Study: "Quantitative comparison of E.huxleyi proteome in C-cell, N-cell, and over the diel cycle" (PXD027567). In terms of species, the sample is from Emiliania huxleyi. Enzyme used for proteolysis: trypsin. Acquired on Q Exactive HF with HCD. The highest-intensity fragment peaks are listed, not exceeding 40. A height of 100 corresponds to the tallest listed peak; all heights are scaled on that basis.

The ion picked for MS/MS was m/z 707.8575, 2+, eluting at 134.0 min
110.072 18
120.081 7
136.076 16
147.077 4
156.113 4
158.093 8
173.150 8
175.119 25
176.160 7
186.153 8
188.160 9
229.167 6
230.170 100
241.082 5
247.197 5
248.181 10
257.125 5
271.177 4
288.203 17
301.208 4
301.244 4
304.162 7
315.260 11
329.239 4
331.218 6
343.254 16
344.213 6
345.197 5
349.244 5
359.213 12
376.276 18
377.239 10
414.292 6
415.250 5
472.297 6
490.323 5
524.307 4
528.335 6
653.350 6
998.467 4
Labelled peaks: {"120.08": "immonium F", "158.09": "y_1-NH3", "175.12": "y_1", "230.17": "intact tag", "271.18": "y_2-NH3", "288.20": "y_2", "349.24": "a_1", "377.24": "b_1", "524.31": "b_2", "653.35": "b_3", "998.47": "b_6"}
Top candidate: (tmt)-FFESEEELR (confidence 99%)
Formula: C61[13C]4H96N13[15N]O21 | Theoretical neutral mass: 1413.6979 Da | Share of listed intensity explained: 46% | Backbone bonds with an ion: 6 of 8 | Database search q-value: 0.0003 | Organism: Emiliania huxleyi | Order not fixed by the main ion series: S4-E6